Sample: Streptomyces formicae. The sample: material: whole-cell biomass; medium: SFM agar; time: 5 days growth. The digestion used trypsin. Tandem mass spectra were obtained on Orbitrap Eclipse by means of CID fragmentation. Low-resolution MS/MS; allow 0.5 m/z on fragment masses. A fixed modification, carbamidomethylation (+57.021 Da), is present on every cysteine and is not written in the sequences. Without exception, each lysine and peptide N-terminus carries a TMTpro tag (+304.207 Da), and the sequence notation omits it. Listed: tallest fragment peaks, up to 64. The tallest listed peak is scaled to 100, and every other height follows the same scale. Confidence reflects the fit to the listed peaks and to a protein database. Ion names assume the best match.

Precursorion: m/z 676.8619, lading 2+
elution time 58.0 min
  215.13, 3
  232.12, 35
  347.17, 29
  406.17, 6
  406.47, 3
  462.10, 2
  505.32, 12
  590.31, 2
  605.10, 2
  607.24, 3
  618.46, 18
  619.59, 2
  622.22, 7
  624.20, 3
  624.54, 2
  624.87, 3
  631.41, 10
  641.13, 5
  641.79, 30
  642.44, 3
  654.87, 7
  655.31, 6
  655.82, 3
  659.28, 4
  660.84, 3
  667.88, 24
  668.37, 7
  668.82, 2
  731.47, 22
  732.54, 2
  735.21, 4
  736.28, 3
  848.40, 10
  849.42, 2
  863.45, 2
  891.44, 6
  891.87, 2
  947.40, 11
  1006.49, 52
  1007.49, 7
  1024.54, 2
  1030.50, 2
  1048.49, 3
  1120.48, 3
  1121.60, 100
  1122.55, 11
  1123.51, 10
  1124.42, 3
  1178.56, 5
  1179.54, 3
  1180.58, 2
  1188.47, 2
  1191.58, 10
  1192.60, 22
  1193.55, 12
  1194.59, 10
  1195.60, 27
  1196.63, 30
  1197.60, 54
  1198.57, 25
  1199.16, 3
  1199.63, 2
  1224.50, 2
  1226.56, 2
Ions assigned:
232.12: y2
347.17: y3
462.10: y4
622.22: y5
735.21: y6
848.40: y7
947.40: y8
406.17: b1
505.32: b2
618.46: b3
731.47: b4
891.44: b5
1006.49: b6
1121.60: b7
1178.56: b8
215.13: y2-NH3
605.10: y5-NH3
667.88: prec-H2O(2+)
619.59: b3 isotope
732.54: b4 isotope
849.42: y7 isotope
1007.49: b6 isotope
1122.55: b7 isotope
1179.54: b8 isotope
Suggested sequence: TVLICDDGR, 99%
PTMs: only the fixed ones
Calculated monoisotopic mass: 1351.7090 Da
Precursor mass error: +0.2 ppm
Bond coverage: 8 of 8
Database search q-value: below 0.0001
Source protein: Protein kinase domain-containing protein (KY5_4863, A0A291QDU4)
Protein positions: 181-189